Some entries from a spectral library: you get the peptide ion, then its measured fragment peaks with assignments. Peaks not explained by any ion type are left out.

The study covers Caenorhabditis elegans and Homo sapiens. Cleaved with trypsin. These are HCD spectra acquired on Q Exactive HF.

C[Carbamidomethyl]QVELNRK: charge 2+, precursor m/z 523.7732
84.044: 16 imm. E-H2O
84.081: 45 imm. K-NH3
86.096: 36 imm. L/I
102.055: 15 imm. E
129.102: 59 y1-H2O
130.086: 32 y1-NH3
133.043: 76 a1
147.112: 76 y1
271.086: 16 b2-H2O
272.069: 32 b2-NH3
289.096: 100 b2
388.165: 20 b3
417.257: 19 y3
530.340: 49 y4
641.373: 10 y5-H2O
659.383: 71 y5
758.452: 89 y6
Match probability: 0.99

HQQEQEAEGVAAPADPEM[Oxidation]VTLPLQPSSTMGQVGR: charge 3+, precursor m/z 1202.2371
284.124: 7 internal PAD
331.208: 4 y3
339.202: 11 internal PLQ
374.137: 14 internal PEM[Oxidation]
473.206: 9 internal PEM[Oxidation]V
510.216: 4 b9-H2O^2+
516.286: 6 y5
523.223: 3 b4
574.253: 3 internal PEM[Oxidation]VT
651.284: 3 b5
657.252: 6 internal PADPEM[Oxidation]
687.341: 3 internal PEM[Oxidation]VTL
780.325: 6 b6
851.361: 7 b7
980.403: 11 b8
1019.492: 64 y10
1037.427: 9 b9
1108.499: 5 a10
1130.526: 3 y11-NH3
1136.494: 21 b10
1147.550: 9 y11
1207.531: 21 b11
1250.565: 4 a12
1278.567: 46 b12
1340.665: 3 y13-NH3
1357.684: 100 y13
1446.649: 4 b14
1470.771: 9 y14
1561.680: 12 b15
1571.816: 11 y15
Match probability: 0.99